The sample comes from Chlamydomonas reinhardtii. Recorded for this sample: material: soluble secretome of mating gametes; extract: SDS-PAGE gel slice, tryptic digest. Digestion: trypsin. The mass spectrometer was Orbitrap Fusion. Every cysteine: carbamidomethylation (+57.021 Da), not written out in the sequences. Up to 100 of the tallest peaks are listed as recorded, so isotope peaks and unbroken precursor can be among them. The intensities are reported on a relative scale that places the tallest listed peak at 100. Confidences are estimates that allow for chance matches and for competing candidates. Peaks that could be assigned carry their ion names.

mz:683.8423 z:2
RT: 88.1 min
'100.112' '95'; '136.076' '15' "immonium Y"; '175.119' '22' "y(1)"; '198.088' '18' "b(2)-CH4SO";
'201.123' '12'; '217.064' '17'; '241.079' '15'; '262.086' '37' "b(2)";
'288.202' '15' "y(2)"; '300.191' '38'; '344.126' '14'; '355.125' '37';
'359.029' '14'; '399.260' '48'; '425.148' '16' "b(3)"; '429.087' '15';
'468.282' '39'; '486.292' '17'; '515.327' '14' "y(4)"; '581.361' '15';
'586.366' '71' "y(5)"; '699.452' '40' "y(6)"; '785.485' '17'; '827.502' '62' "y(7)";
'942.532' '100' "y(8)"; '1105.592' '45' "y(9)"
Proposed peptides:
#1 M[+15.9949]NYDQIAQVLR | 99%
Modifications: oxidation on M1
Error: -0.8 ppm
Explained intensity: 54%
Backbone bonds with an ion: 8 of 10
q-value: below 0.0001
From protein: Glutamate--cysteine ligase (CHLRE_02g077100v5, A8IA77)
Protein positions: 84-94
Organism: Chlamydomonas reinhardtii
Precursor neutral mass: 1365.670 Da